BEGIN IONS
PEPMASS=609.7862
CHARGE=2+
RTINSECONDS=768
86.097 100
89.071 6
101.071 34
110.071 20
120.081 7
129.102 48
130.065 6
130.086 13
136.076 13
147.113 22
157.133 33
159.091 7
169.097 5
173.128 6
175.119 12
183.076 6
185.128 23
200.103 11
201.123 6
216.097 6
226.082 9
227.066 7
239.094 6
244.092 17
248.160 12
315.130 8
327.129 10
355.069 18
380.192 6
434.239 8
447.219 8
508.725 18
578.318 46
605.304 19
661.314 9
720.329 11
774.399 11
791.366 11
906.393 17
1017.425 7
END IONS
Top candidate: IAQDADGNWTK
Confidence: very likely
Could also be: none close
Share of listed intensity explained: 66%; Cleavages seen: 8 of 10; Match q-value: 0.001; Neutral mass: 1217.558 Da
Explained peaks: 147.113 is y1, 248.160 is y2, 434.239 is y3, 605.304 is y5, 720.329 is y6, 791.366 is y7, 906.393 is y8, 185.128 is b2, 129.102 is y1-H2O, 130.086 is y1-NH3, 1017.425 is y9-NH3, 508.725 is y9-H2O 2+, 157.133 is a2, 200.103 is int(AQ), 216.097 is int(QD-CO), 244.092 is int(QD), 315.130 is int(AQD), 86.097 is imm(L/I), 101.071 is imm(Q), 159.091 is imm(W)

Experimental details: Cleaved with trypsin. Instrument = Q Exactive; fragmentation = HCD.